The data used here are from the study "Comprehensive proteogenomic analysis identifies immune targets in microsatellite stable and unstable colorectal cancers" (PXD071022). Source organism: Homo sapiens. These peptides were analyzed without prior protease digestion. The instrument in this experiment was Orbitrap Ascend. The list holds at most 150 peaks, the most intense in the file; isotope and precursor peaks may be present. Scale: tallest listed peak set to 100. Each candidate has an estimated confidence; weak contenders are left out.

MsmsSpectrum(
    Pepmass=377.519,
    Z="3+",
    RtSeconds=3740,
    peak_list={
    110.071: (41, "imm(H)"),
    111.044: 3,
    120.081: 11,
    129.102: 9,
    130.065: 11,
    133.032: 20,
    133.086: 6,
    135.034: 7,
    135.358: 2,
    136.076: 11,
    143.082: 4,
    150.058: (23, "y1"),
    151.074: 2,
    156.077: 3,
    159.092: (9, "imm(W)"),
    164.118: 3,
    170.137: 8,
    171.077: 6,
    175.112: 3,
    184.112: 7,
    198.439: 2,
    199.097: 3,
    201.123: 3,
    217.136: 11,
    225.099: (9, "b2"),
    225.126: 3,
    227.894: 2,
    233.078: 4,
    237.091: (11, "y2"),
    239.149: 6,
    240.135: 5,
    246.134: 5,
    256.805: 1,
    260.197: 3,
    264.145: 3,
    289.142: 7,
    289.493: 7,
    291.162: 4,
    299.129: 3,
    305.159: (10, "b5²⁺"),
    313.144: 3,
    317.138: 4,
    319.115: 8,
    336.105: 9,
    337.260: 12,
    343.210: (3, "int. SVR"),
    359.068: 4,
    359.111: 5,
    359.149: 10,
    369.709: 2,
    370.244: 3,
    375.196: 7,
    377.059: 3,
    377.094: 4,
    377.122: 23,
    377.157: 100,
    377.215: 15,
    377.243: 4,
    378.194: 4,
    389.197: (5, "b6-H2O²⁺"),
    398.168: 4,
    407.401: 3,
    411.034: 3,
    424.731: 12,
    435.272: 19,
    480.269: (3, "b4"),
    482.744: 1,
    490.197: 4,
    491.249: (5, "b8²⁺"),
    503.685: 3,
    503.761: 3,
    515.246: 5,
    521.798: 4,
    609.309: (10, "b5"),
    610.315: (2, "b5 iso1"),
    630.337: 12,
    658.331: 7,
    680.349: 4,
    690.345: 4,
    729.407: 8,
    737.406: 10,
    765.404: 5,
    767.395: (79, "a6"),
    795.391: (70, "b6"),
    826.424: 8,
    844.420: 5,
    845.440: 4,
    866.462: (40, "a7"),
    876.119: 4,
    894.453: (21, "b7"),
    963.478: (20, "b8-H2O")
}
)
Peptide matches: {"HSVREWVSM": "99%"}
Formula: C49H75N15O14S; Matched intensity: 40%; Backbone bonds with an ion: 6 of 8; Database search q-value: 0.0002; From protein: DNA replication licensing factor MCM2 (MCM2, P49736); Position in protein: 180-188; Organism: Homo sapiens; Stretches of unproven order: H1-S2, V3-R4